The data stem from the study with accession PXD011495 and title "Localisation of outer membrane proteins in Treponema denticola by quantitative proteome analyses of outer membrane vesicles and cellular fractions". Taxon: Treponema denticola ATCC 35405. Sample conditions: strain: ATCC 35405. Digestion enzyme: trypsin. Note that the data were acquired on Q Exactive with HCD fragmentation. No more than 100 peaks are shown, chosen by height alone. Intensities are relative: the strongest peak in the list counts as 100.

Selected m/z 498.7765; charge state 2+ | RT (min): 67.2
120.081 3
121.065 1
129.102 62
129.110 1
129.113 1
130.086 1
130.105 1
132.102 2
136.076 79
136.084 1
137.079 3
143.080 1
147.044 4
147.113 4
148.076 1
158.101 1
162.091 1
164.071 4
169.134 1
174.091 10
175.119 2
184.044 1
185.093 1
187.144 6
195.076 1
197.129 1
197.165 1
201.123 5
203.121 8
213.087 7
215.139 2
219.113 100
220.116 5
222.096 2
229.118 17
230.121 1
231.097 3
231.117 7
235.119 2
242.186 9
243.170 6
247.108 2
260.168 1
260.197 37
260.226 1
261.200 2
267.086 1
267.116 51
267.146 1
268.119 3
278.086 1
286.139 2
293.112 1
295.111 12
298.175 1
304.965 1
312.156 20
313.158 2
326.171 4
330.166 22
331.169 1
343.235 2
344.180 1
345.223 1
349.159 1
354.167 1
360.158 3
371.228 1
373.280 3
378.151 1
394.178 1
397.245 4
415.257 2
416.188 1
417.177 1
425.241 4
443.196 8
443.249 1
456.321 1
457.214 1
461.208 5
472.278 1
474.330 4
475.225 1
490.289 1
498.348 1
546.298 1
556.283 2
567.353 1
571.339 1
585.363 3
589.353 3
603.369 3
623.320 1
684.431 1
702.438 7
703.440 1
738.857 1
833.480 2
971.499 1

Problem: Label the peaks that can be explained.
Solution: 136.076 -> immonium Y, 267.116 -> a2, 260.197 -> y2, 330.166 -> int(VET), 312.156 -> int(VET-H2O), 295.111 -> b2, 242.186 -> y2-H2O, 702.438 -> y6, 243.170 -> y2-NH3, 461.208 -> int(MVET), 326.171 -> int(ETI-H2O), 474.330 -> y4, 585.363 -> y5-H2O, 603.369 -> y5, 268.119 -> a2 isotope, 360.158 -> int(MVE), 373.280 -> y3, 137.079 -> immonium Y isotope, 833.480 -> y7, 261.200 -> y2 isotope, 313.158 -> int(VET-H2O) isotope, 132.102 -> y1, 343.235 -> int(TIK), 443.249 -> int(VETI), 344.180 -> int(ETI), 331.169 -> int(VET) isotope, 684.431 -> y6-H2O, 472.278 -> int(ETIK), 703.440 -> y6 isotope, 394.178 -> b3, 456.321 -> y4-H2O

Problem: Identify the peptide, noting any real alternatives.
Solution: YMVETIKL 99%

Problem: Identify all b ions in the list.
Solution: b2 and b3.

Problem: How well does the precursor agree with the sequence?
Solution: Calculated m/z 498.7754 implies an error of +2.3 ppm.